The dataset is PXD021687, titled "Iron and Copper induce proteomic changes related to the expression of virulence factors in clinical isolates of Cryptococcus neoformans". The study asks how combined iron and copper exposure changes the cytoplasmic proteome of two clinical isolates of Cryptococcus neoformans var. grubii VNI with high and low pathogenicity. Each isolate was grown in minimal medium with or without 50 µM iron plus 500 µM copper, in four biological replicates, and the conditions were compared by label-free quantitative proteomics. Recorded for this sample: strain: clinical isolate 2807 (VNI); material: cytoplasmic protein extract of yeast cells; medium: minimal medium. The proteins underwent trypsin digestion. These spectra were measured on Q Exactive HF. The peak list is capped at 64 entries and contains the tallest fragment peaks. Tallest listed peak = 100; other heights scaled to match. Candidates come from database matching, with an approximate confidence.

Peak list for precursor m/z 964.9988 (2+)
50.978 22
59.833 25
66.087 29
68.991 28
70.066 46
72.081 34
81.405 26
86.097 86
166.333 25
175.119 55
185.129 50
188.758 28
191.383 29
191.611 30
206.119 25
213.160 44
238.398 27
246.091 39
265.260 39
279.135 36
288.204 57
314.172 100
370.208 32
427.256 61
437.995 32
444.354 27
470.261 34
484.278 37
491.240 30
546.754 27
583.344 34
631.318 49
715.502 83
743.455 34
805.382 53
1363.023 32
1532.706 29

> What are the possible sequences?
LAELGVDLVDVSSGGNDLR
How sure: very strong

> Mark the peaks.
175.119  y1
288.204  y2
631.318  y6
805.382  y8
185.129  b2
314.172  b3
427.256  b4
484.278  b5
583.344  b6
213.160  internal-LV
72.081  Imm-V
86.097  Imm-L/I

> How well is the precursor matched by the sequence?
That is an error of -1.1 ppm, since the calculated m/z is 964.9998.